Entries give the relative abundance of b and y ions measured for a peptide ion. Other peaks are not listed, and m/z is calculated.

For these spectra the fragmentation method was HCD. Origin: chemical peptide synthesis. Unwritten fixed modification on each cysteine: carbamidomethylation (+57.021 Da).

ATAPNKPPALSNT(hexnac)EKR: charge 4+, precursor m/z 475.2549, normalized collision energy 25
BEGIN PEAKS
(173.092 87) <b2>
(175.119 7) <y1>
(244.129 1) <b3>
(303.214 15) <y2>
(340.690 3) <b7(2+)>
(424.735 4) <b9(2+)>
(439.233 7) <y10(3+)>
(469.233 3) <y6(2+)>
(519.946 5) <y12(3+)>
(525.775 2) <y7(2+)>
(552.297 100) <y13(3+)>
(561.293 6) <y8(2+)>
(575.300 2) <b15(3+)>
(575.976 39) <y14(3+)>
(583.320 7) <b6>
(609.658 8) <y15(3+)>
(609.820 17) <y9(2+)>
(658.346 42) <y10(2+)>
(722.394 7) <y11(2+)>
(779.415 6) <y12(2+)>
(827.942 6) <y13(2+)>
(848.462 11) <b9>
(937.458 2) <y6>
END PEAKS

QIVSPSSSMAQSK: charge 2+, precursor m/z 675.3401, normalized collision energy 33
BEGIN PEAKS
(147.113 7) <y1>
(234.145 15) <y2>
(242.150 50) <b2>
(341.218 16) <b3>
(362.203 13) <y3>
(428.250 7) <b4>
(433.241 22) <y4>
(461.719 38) <y9(2+)>
(505.235 11) <y10(2+)>
(564.281 10) <y5>
(651.313 14) <y6>
(738.345 19) <y7>
(825.377 24) <y8>
(922.430 100) <y9>
(1009.462 64) <y10>
(1108.530 62) <y11>
(1221.614 2) <y12>
END PEAKS

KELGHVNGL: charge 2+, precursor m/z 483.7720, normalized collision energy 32
BEGIN PEAKS
(132.102 14) <y1>
(189.123 31) <y2>
(258.145 13) <b2>
(283.158 31) <b5(2+)>
(303.166 22) <y3>
(332.692 18) <b6(2+)>
(371.229 9) <b3>
(389.714 43) <b7(2+)>
(402.235 4) <y4>
(418.225 28) <b8(2+)>
(428.250 11) <b4>
(539.294 16) <y5>
(565.309 100) <b5>
(596.315 24) <y6>
(664.378 43) <b6>
(709.399 34) <y7>
(778.421 8) <b7>
(835.442 8) <b8>
(838.442 27) <y8>
END PEAKS